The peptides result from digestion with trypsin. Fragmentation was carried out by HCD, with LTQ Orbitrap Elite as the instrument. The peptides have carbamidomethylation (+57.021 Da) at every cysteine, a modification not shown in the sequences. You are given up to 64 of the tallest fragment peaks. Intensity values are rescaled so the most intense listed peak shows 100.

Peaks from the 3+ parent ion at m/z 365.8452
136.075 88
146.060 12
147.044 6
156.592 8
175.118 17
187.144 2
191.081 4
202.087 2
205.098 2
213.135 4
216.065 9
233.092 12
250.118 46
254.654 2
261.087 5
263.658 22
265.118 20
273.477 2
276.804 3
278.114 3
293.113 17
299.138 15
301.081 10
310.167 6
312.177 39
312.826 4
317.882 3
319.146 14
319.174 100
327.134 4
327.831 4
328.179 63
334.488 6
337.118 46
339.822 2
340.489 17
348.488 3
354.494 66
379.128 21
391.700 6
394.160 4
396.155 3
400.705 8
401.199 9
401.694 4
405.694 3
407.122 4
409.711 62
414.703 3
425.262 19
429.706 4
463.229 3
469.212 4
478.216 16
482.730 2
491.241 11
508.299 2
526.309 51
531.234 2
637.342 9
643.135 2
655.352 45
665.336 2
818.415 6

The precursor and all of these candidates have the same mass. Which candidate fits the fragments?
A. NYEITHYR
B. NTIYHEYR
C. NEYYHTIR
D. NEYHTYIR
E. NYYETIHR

E - NYYETIHR. A count of matched b and y ions gives 5 for A, 2 for B, 4 for C, 2 for D and 13 for E.

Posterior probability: 0.99
Annotated peaks: {"175.118": "y1+", "312.177": "y2+", "156.592": "y2++", "425.262": "y3+", "213.135": "y3++", "526.309": "y4+", "263.658": "y4++", "655.352": "y5+", "328.179": "y5++", "818.415": "y6+", "409.711": "y6++", "273.477": "y6+++", "491.241": "y7++", "327.831": "y7+++", "278.114": "b2+", "508.299": "y4-H2O+", "254.654": "y4-H2O++", "637.342": "y5-H2O+", "319.174": "y5-H2O++", "400.705": "y6-H2O++", "401.199": "y6-NH3++", "482.730": "y7-NH3++", "261.087": "b2-NH3+", "250.118": "a2+", "265.118": "int YE-CO", "293.113": "int YE", "299.138": "int YY-CO", "327.134": "int YY", "394.160": "int YET", "136.075": "imm(Y)"}